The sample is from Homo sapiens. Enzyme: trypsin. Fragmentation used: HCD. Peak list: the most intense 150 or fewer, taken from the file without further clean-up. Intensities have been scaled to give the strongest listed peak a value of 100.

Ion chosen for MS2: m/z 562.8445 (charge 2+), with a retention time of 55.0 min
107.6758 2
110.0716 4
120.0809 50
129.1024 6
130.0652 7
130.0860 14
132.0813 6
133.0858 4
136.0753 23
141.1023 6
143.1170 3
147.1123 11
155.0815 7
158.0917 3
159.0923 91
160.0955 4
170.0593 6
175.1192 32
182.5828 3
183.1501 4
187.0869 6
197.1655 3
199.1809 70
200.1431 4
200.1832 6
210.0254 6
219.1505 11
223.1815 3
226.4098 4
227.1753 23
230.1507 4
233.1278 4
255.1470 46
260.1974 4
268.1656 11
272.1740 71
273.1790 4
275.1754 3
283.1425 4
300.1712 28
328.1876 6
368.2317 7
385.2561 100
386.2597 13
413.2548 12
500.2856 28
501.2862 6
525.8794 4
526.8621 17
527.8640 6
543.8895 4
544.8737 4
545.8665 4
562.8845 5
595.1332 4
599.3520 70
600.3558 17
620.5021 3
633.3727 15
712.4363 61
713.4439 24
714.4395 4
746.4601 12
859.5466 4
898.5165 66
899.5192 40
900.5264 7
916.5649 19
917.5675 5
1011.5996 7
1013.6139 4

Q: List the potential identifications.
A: ILWLVDIPR
Est. probability: 99%

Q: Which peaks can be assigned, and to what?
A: [(175.1192, "y1"), (272.1740, "y2"), (385.2561, "y3"), (500.2856, "y4"), (599.3520, "y5"), (712.4363, "y6"), (898.5165, "y7"), (1011.5996, "y8"), (227.1753, "b2"), (413.2548, "b3"), (158.0917, "y1-NH3"), (255.1470, "y2-NH3"), (368.2317, "y3-NH3"), (199.1809, "a2"), (300.1712, "internal-LW"), (328.1876, "internal-LVD"), (159.0923, "immonium W"), (160.0955, "immonium W isotope"), (200.1832, "a2 isotope"), (273.1790, "y2 isotope"), (386.2597, "y3 isotope"), (501.2862, "y4 isotope"), (600.3558, "y5 isotope"), (713.4439, "y6 isotope"), (899.5192, "y7 isotope"), (900.5264, "y7 2nd isotope")]

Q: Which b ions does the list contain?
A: b2 and b3.